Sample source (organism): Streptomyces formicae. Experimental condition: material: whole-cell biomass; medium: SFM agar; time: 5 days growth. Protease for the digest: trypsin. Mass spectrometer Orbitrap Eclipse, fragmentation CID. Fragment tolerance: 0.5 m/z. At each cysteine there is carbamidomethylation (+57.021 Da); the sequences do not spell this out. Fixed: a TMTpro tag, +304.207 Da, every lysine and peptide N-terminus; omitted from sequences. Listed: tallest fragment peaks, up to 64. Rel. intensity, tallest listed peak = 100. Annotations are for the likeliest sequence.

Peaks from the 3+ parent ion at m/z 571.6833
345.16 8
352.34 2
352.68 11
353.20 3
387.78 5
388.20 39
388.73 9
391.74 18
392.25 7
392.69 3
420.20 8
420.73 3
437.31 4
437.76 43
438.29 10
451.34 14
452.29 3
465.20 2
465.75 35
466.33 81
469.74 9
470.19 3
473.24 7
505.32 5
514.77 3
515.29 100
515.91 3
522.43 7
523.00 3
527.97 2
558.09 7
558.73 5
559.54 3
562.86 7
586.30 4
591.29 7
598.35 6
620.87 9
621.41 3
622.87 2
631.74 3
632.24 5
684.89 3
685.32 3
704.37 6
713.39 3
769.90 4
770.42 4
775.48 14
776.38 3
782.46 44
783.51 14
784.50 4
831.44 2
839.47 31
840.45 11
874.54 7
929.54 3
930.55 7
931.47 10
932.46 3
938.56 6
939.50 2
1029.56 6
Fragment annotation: 345.16 -> y_3; 352.68 -> b_5^2; 388.20 -> b_6^2; 391.74 -> y_7^2; 392.25 -> b_1; 420.20 -> y_8^2; 437.76 -> b_7^2; 466.33 -> b_8^2; 469.74 -> y_9^2; 473.24 -> y_4; 505.32 -> y_10^2; 515.29 -> b_9^2; 586.30 -> y_5; 591.29 -> b_4; 620.87 -> b_11^2; 684.89 -> b_12^2; 685.32 -> y_6; 704.37 -> b_5; 713.39 -> b_13^2; 769.90 -> b_14^2; 775.48 -> b_6; 776.38 -> b_6 M+1; 782.46 -> y_7; 783.51 -> y_7 M+1; 839.47 -> y_8; 840.45 -> y_8 M+1; 874.54 -> b_7; 931.47 -> b_8; 932.46 -> b_8 M+1; 938.56 -> y_9; 939.50 -> y_9 M+1
Likeliest peptide: SAGAIAVGPVLQGLR (confidence 99%)
Calculated monoisotopic mass: 1712.0269 Da; Bond coverage: 12 of 14; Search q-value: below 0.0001; Measured neutral mass: 1712.028 Da